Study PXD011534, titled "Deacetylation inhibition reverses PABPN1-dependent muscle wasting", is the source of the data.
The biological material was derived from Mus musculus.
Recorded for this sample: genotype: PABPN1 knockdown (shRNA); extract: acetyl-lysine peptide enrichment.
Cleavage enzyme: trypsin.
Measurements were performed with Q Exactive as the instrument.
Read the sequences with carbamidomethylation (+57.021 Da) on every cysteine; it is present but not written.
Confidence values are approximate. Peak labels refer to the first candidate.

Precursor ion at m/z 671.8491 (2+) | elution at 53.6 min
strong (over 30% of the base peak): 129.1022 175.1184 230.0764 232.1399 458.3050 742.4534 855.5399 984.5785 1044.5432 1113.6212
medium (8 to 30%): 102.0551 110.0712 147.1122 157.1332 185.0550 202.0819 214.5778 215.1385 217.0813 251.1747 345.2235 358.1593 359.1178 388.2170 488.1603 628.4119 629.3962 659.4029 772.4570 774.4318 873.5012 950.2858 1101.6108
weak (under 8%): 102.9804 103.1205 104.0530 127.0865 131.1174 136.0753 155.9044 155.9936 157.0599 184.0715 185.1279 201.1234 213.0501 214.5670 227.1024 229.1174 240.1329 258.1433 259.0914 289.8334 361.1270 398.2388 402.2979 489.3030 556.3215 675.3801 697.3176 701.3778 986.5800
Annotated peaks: 175.1184 [y1], 232.1399 [y2], 345.2235 [y3], 458.3050 [y4], 628.4119 [y5], 742.4534 [y6], 855.5399 [y7], 984.5785 [y8], 1113.6212 [y9], 230.0764 [b2], 359.1178 [b3], 488.1603 [b4], 213.0501 [b2-NH3], 202.0819 [a2], 259.0914 [internal-EE], 398.2388 [internal-LNK[+42.0106]], 102.0551 [imm E]
Proposed sequence: NDEELNK[+42.0106]LLGR
Match confidence: confident
Molecular formula: C56H95N17O21; Calculated mass: 1341.6888 Da; Mass error: -3.9 ppm; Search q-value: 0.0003